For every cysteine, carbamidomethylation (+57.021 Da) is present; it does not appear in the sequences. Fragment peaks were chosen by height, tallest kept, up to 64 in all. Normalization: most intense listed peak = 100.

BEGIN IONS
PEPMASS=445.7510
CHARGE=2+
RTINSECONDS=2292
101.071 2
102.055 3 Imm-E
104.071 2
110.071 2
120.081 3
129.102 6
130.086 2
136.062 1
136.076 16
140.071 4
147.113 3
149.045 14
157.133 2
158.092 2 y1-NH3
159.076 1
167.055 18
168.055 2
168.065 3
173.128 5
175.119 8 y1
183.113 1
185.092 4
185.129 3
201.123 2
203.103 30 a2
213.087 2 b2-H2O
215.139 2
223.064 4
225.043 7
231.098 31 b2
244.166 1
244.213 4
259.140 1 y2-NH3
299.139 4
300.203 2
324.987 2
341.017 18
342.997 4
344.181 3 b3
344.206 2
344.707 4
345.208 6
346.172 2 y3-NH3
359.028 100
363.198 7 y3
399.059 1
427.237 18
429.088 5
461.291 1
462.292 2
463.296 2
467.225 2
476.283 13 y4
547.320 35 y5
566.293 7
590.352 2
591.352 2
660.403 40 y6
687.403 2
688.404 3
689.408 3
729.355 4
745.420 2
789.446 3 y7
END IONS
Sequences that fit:
#1 TEIALSTR [0.99]
Monoisotopic mass: 889.4869 Da
Precursor error: +0.6 ppm
Share of listed intensity explained: 36%
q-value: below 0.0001
Protein: Probable threonine--tRNA ligase, cytoplasmic (EHI_103730, C4LVL5)
Protein positions: 453-460
Organism: Entamoeba histolytica
Neutral mass: 889.487 Da
Order taken from the database: S6-T7

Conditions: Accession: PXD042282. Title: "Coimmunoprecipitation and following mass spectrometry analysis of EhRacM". The sample was taken from Entamoeba histolytica HM-1:IMSS. The sample: strain: HM-1:IMSS; material: trophozoites; genotype: HA-EhRacM overexpression; treatment: DSP crosslinking; medium: BIS medium; extract: anti-HA co-immunoprecipitation eluate. The digestion used trypsin. Recorded on Orbitrap Fusion Lumos.